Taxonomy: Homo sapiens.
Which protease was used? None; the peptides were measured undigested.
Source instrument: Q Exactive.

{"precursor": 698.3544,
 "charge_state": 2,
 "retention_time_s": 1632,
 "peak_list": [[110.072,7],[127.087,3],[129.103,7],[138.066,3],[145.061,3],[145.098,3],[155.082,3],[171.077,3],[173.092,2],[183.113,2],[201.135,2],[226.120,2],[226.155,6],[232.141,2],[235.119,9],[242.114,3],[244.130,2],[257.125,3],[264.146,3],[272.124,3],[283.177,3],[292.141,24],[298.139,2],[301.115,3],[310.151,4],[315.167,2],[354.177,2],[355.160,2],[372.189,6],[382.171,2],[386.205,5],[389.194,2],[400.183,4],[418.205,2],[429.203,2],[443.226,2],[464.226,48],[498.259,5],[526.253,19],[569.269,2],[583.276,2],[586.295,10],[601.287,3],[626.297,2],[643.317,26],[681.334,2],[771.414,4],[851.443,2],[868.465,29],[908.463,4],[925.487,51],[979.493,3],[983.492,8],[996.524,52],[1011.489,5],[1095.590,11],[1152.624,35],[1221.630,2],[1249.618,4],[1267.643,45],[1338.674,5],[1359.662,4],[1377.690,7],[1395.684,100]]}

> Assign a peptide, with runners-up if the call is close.
GADGVAGPKGPAGERG
Estimated confidence: 0.99

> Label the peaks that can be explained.
996.524: y11, 925.487: y10, 1267.643: y14, 868.465: y9, 643.317: y7, 1095.590: y12, 586.295: y6, 226.155: internal PK, 372.189: a5, 1338.674: y15, 771.414: y8, 400.183: b5, 908.463: y10-NH3, 127.087: internal GP-CO, 155.082: internal GP, 979.493: y11-NH3, 283.177: internal GPK, 301.115: b4, 272.124: internal DGV, 232.141: y2, 851.443: y9-NH3, 418.205: y4, 382.171: b5-H2O, 355.160: internal PAGE, 226.120: internal AGP, 569.269: y6-NH3

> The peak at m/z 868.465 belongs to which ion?
m/z 868.465 is labelled y9, which refers to the last 9 residues (PKGPAGERG), charge 1+.

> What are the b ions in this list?
b4 and b5.